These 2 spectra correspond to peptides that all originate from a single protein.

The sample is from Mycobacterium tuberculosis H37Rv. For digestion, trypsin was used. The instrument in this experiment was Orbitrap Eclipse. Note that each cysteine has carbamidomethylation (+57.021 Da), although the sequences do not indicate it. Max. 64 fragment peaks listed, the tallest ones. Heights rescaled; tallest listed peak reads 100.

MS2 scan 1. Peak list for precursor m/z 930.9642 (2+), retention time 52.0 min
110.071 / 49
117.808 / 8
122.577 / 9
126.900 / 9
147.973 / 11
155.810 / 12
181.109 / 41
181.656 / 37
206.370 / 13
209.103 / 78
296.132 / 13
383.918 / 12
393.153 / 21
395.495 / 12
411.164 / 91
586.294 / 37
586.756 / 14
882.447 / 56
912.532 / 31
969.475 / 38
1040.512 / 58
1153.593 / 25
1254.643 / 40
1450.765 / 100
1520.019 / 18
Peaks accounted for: 110.071 (imm(H)), 181.109 (a2+), 209.103 (b2+), 296.132 (b3+), 393.153 (b4-H2O+), 411.164 (b4+), 586.294 (y6+), 882.447 (y9+), 969.475 (y10+), 1040.512 (y11+), 1153.593 (y12+), 1254.643 (y13+), 1450.765 (y15+)
Suggested sequence: HASDPVTIASPAQPGEAGR
ID confidence: almost certain, 99%
Other candidates: none found

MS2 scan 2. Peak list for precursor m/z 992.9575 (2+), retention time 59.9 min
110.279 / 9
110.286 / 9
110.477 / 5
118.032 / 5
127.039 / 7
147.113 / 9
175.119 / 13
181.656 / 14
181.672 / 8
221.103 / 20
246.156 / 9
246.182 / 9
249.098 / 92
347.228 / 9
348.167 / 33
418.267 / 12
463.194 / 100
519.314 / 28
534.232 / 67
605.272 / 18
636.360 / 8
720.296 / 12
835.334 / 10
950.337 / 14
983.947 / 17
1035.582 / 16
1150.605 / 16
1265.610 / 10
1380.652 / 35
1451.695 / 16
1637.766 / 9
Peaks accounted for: 147.113 (y1+), 221.103 (a2+), 246.182 (y2+), 249.098 (b2+), 347.228 (y3+), 348.167 (b3+), 418.267 (y4+), 463.194 (b4+), 519.314 (y5+), 534.232 (b5+), 605.272 (b6+), 720.296 (b7+), 835.334 (b8+), 950.337 (b9+), 983.947 (p-H2O++), 1035.582 (y11+), 1150.605 (y12+), 1265.610 (y13+), 1380.652 (y14+), 1451.695 (y15+), 1637.766 (y17+)
Suggested sequence: [-17.0265]-QHVDAADDDGGTTSITATVK
ID confidence: almost certain, 99%
Other candidates: none found

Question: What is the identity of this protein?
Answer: 2-isopropylmalate synthase (leuA, P9WQB3).

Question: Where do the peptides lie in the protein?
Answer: QHVDAADDDGGTTSITATVK (500-519), HASDPVTIASPAQPGEAGR (589-607).

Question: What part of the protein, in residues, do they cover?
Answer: 39 of 644 residues; coverage 6%.